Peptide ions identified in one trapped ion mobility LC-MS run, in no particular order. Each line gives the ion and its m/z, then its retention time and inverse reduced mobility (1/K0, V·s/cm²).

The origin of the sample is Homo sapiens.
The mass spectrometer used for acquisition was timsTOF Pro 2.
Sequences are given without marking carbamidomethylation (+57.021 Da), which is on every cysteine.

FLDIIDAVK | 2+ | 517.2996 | 81.8 min | 0.866
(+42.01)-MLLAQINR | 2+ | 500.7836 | 84.5 min | 0.871
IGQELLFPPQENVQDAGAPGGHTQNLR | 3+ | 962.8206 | 69.1 min | 1.043
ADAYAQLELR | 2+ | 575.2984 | 59.8 min | 0.910
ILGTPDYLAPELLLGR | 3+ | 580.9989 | 97.6 min | 0.901
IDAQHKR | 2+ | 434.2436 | 96.5 min | 0.802
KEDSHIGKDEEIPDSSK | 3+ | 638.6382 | 26.2 min | 0.914
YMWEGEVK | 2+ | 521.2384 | 52.7 min | 0.882
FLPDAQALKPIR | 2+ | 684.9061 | 60.0 min | 1.060
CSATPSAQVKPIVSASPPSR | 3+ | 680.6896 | 48.0 min | 0.921
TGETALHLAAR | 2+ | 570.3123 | 36.4 min | 0.949
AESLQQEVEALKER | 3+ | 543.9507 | 59.0 min | 0.870
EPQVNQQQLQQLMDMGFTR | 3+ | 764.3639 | 88.6 min | 1.002
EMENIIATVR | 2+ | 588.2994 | 61.1 min | 0.911
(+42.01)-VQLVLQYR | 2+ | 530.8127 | 90.0 min | 0.910
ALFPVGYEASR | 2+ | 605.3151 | 63.5 min | 0.933
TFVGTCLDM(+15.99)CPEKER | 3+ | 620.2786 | 47.3 min | 0.914
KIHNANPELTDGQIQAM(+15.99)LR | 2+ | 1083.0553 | 49.0 min | 1.241
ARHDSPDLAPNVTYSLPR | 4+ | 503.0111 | 57.1 min | 0.901
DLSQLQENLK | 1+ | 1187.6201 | 59.4 min | 1.422
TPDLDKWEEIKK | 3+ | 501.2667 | 49.9 min | 0.788
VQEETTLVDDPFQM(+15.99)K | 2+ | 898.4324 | 66.9 min | 1.134
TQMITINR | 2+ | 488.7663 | 43.8 min | 0.858
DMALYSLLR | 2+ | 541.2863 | 84.3 min | 0.905
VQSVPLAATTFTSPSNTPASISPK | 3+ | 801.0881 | 74.4 min | 0.957
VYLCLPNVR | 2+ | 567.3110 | 67.9 min | 0.917
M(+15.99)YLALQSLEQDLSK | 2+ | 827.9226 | 83.8 min | 1.092
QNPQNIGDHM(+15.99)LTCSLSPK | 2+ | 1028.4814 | 48.1 min | 1.199
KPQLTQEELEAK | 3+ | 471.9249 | 34.8 min | 0.819
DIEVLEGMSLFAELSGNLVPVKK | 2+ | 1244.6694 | 105.4 min | 1.405
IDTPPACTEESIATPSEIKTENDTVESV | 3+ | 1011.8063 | 71.7 min | 1.057
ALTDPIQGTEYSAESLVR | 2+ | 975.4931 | 78.0 min | 1.173
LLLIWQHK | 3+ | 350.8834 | 61.8 min | 0.735
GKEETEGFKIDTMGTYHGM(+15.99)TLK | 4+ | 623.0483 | 52.7 min | 0.959
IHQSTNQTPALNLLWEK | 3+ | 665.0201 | 69.8 min | 0.890
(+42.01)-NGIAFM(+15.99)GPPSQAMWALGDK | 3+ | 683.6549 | 79.2 min | 0.877
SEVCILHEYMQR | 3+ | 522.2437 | 57.8 min | 0.855
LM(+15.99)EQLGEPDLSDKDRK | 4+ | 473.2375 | 40.7 min | 0.777
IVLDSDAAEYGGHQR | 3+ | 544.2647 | 43.7 min | 0.869
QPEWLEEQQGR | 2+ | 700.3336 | 48.5 min | 0.990
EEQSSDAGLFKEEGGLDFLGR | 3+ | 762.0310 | 80.0 min | 1.027
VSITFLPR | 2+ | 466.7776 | 67.5 min | 0.827
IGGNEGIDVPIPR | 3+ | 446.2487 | 66.3 min | 0.814
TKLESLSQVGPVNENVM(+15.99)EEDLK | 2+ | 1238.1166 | 61.6 min | 1.313
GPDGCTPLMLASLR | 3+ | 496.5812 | 75.1 min | 0.832
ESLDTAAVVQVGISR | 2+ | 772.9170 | 67.8 min | 1.064
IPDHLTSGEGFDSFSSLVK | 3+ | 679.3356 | 77.5 min | 0.924
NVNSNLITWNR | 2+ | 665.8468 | 59.5 min | 0.978
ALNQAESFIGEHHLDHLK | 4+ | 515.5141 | 56.7 min | 0.807
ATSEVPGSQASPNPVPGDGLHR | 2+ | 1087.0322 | 47.8 min | 1.238
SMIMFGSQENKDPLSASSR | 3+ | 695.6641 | 62.5 min | 0.918
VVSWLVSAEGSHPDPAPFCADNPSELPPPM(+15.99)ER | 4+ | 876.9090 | 80.5 min | 1.105
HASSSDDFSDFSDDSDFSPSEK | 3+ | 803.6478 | 60.0 min | 0.945
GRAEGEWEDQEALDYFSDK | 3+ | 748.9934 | 69.8 min | 0.921
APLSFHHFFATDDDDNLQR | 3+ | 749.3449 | 64.7 min | 0.935
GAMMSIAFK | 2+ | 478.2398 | 61.3 min | 0.827
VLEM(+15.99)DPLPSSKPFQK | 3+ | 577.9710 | 54.8 min | 0.857
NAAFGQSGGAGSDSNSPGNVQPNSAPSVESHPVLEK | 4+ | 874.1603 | 55.8 min | 1.085
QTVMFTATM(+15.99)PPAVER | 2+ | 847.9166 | 61.5 min | 1.100
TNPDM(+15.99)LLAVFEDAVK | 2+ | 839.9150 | 99.2 min | 1.078
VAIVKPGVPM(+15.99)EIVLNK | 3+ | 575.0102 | 63.9 min | 0.878